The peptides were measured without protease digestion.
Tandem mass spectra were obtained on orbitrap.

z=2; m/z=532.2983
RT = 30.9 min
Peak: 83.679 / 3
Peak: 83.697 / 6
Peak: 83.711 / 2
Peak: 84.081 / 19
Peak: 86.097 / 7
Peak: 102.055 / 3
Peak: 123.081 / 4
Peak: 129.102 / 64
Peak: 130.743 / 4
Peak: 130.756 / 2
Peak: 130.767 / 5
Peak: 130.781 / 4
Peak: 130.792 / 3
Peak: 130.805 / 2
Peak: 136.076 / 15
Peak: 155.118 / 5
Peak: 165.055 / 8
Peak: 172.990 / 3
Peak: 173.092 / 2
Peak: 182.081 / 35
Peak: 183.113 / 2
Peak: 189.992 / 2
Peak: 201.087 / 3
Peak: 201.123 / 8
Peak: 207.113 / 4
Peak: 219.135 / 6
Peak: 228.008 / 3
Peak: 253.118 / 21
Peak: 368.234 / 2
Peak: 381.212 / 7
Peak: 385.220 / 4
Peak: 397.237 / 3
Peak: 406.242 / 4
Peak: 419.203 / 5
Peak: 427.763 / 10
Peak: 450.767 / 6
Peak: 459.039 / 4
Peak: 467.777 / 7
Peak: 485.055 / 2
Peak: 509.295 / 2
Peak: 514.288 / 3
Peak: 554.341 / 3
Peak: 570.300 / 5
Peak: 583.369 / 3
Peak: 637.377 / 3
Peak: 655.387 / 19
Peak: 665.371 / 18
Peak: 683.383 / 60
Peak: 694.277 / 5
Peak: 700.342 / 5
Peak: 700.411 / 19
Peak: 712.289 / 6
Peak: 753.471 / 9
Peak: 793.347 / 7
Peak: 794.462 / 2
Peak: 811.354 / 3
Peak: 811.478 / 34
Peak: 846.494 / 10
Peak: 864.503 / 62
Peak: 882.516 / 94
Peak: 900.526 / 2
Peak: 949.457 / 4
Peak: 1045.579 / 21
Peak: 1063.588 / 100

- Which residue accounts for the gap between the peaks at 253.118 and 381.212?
  They sit 128.094 apart, and that matches lysine (K) (residue mass 128.095).

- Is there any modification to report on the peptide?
  No modification to report.

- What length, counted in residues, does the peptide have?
  Residue count: 9.

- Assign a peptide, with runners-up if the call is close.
  * EVRQGLKAY (0.99)

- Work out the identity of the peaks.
  1063.588 → precursor
882.516 → b8
864.503 → b8-H2O
683.383 → b6
182.081 → y1
811.478 → b7
253.118 → y2
655.387 → a6
84.081 → immonium K-NH3
665.371 → b6-H2O
136.076 → immonium Y
201.123 → a2
381.212 → y3
467.777 → y8^2
86.097 → immonium L/I
570.300 → b5
385.220 → b3
406.242 → b7^2
102.055 → a1
397.237 → b7-H2O^2